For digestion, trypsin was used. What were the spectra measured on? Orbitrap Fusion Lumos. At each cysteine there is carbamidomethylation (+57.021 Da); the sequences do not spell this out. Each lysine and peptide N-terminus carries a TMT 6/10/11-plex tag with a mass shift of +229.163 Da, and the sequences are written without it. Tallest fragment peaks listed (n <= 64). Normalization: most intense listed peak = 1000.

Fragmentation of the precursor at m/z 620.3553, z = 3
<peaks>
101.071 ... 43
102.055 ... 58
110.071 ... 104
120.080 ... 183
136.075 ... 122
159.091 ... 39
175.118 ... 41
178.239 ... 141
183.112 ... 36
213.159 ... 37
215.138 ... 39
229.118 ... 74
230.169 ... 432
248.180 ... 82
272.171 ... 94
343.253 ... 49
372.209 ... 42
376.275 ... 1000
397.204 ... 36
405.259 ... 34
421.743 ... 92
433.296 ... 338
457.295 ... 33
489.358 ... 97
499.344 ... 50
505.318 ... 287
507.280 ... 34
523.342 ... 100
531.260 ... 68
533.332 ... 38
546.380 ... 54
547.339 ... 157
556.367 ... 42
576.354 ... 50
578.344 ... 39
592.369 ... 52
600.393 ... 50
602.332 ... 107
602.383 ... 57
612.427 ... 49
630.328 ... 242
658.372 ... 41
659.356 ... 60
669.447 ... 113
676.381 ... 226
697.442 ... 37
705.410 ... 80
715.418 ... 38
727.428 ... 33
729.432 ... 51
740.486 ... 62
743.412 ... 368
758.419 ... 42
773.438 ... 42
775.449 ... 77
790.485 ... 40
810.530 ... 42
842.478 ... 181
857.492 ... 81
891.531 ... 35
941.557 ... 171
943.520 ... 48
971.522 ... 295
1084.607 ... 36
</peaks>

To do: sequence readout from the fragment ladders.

Precursor neutral mass is 1858.044 Da (m/z 620.3553, charge state 3+).

Reading from the C-terminal end, the y series starts at water plus a proton (19.018):
y1 376.275: +357.257 = K(+229.16)
y2 433.296: +57.021 = G
y3 547.339: +114.043 = N
y4 676.381: +129.042 = E
y5 775.449: +99.068 = V
Mass difference, last y ion to MH+: 1083.60 = an open gap

b series (read from the N-terminus; start 1.007, a proton):
b ion 531.260: +530.253 = a mass that would fit D + W, after taking off the terminal +229.16
b ion 630.328: +99.068 = V
b ion 743.412: +113.084 = L/I
b ion 842.478: +99.066 = V
b ion 971.522: +129.044 = E
b ion 1084.607: +113.085 = L/I

Partial sequence: {530.253}VLVELVENGK. Any L could be I.

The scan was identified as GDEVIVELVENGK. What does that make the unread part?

530.253 = (+229.16)-GDE (calculated 530.254)
Total: 1858.045 Da calculated, 1858.044 Da from the precursor.

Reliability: very strong
Fragment annotation: y1 376.28, tag ion 230.17, b5 743.41, y2 433.30, b7 971.52, b4 630.33, y4 676.38, b6 842.48, y3 547.34, a4 602.33, y5 775.45, EV internal 229.12, b3 531.26, y4-NH3 659.36, imm(E) 102.06, y5-NH3 758.42, y4-H2O 658.37, a5 715.42, VI internal 213.16, b8 1084.61